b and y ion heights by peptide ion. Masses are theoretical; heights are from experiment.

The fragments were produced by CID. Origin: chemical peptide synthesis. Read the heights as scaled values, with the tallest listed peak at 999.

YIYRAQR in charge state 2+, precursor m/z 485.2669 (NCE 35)
175.119 647 y1
265.662 22 y4++
277.155 477 b2
298.663 71 b4++
303.178 193 y2
347.193 311 y5++
374.215 376 y3
398.211 143 b6++
403.735 583 y6++
440.218 510 b3
530.316 178 y4
596.319 363 b4
667.356 184 b5
693.379 647 y5
795.415 999 b6
806.463 83 y6

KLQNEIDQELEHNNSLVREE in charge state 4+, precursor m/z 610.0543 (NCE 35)
217.106 1 y3++
242.186 15 b2
266.640 39 y4++
277.103 6 y2
307.169 27 b5++
323.182 54 y5++
363.711 49 b6++
366.516 19 y9+++
366.698 19 y6++
370.245 51 b3
421.224 78 b7++
423.719 9 y7++
433.204 175 y3
447.225 3 y11+++
480.741 14 y8++
484.288 27 b4
485.254 79 b8++
490.239 4 y12+++
493.248 9 b12+++
531.262 35 b13+++
532.273 999 y4
532.925 350 y13+++
549.270 19 y9++
549.775 192 b9++
571.268 86 y14+++
598.287 372 b15+++
606.317 1 b10++
608.962 1 y15+++
613.330 100 b5
635.982 333 b16+++
645.357 394 y5
669.004 117 b17+++
670.334 251 y11++
670.838 251 b11++
689.991 37 y17+++
721.038 60 b18+++
726.414 294 b6
732.389 93 y6
732.677 93 y18+++
734.855 165 y12++
739.368 18 b12++
764.052 50 b19+++
770.372 30 y19+++
796.389 53 b13++
798.884 49 y13++
841.441 138 b7
846.432 11 y7
853.411 184 b14++
856.398 228 y14++
896.927 548 b15++
912.940 14 y15++
953.469 132 b16++
960.474 7 y8
969.500 19 b8
977.461 2 y16++
1003.003 1 b17++
1097.533 1 y9
1098.512 19 y18++
1098.543 19 b9
1211.627 1 b10
1226.576 1 y10
1339.660 1 y11
1340.669 1 b11

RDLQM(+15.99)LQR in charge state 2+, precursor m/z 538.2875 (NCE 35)
175.119 395 y1
272.135 689 b2
282.152 3 y4++
303.178 87 y2
330.660 204 b5++
346.181 4 y5++
385.219 142 b3
387.202 49 b6++
402.723 3 y6++
416.262 211 y3
451.232 52 b7++
460.237 59 y7++
513.278 383 b4
563.297 42 y4
660.313 464 b5
691.356 100 y5
773.397 475 b6
804.440 772 y6
901.456 999 b7
919.467 330 y7

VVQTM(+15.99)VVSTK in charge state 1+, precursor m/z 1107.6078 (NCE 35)
327.203 62 b3
335.193 104 y3
428.250 59 b4
434.261 374 y4
533.329 314 y5
575.286 579 b5
674.354 999 b6
680.365 147 y6
773.423 702 b7
781.412 351 y7
860.455 162 b8
909.471 297 y8
961.502 103 b9
1008.539 87 y9

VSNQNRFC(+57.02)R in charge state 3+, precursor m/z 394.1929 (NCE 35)
168.078 1 y2++
175.119 13 y1
187.108 77 b2
241.613 3 y3++
301.151 16 b3
319.663 20 y4++
335.150 6 y2
350.180 12 b6++
376.685 97 y5++
423.714 2 b7++
429.209 10 b4
440.714 84 y6++
482.218 19 y3
497.735 417 y7++
503.730 11 b8++
541.251 999 y8++
543.252 24 b5
638.319 1 y4
699.353 1 b6

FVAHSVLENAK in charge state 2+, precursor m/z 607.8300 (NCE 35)
218.150 27 y2
247.144 126 b2
318.181 40 b3
321.174 3 b6++
332.193 132 y3
337.198 6 y6++
442.237 6 b8++
449.243 624 y8++
455.240 200 b4
461.235 137 y4
484.762 992 y9++
499.259 22 b9++
534.296 167 y10++
534.777 167 b10++
542.272 129 b5
574.320 243 y5
641.341 102 b6
673.388 308 y6
754.425 102 b7
760.420 999 y7
883.467 136 b8
897.479 303 y8
968.516 445 y9
997.510 60 b9
1067.584 9 y10
1068.547 117 b10

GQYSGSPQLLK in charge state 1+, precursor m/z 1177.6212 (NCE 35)
349.151 6 b3
373.281 41 y3
436.183 9 b4
493.204 10 b5
501.340 16 y4
580.236 86 b6
598.392 999 y5
677.289 12 b7
685.424 110 y6
742.446 208 y7
805.348 47 b8
829.478 275 y8
918.432 198 b9
992.541 354 y9
1031.516 335 b10
1120.600 9 y10

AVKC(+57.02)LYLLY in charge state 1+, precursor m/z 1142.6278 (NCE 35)
408.249 1 y3
459.238 22 b4
571.313 3 y4
572.323 47 b5
684.397 2 y5
735.386 97 b6
844.427 10 y6
848.470 316 b7
961.554 999 b8
972.522 53 y7
1071.591 1 y8

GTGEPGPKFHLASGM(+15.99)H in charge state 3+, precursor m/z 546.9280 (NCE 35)
156.077 6 y1
159.076 4 b2
216.098 3 b3
303.112 3 y2
316.147 5 y6++
345.140 76 b4
360.134 7 y3
384.677 10 y7++
436.219 1 b9++
442.193 18 b5
447.166 47 y4
458.211 6 y8++
499.215 16 b6
504.749 102 b10++
518.203 102 y5
522.258 22 y9++
561.291 74 b11++
570.785 32 y10++
596.809 44 b12++
599.295 26 y11++
631.287 62 y6
640.325 22 b13++
647.822 999 y12++
712.343 13 y13++
724.362 4 b8
740.854 141 y14++
742.354 67 b15++
768.346 17 y7
791.378 1 y15++
871.431 4 b9
915.414 5 y8
1008.490 9 b10
1043.509 1 y9
1121.574 1 b11
1140.562 10 y10
1294.636 1 y12

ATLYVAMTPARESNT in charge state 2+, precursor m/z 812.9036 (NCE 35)
234.108 8 y2
286.176 18 b3
321.140 4 y3
438.215 15 y8++
449.239 49 b4
450.183 39 y4
539.253 14 y10++
548.308 101 b5
588.316 29 b11++
606.284 89 y5
619.345 137 b6
652.837 65 b12++
670.319 66 y12++
677.321 44 y6
696.353 173 b13++
750.385 258 b7
753.375 746 b14++
774.374 999 y7
777.385 88 y14++
851.433 310 b8
875.422 490 y8
948.486 16 b9
1006.462 267 y9
1019.523 39 b10
1077.499 372 y10
1175.624 98 b11
1176.568 157 y11
1304.667 65 b12
1339.631 17 y12
1391.699 125 b13
1452.715 2 y13
1505.742 4 b14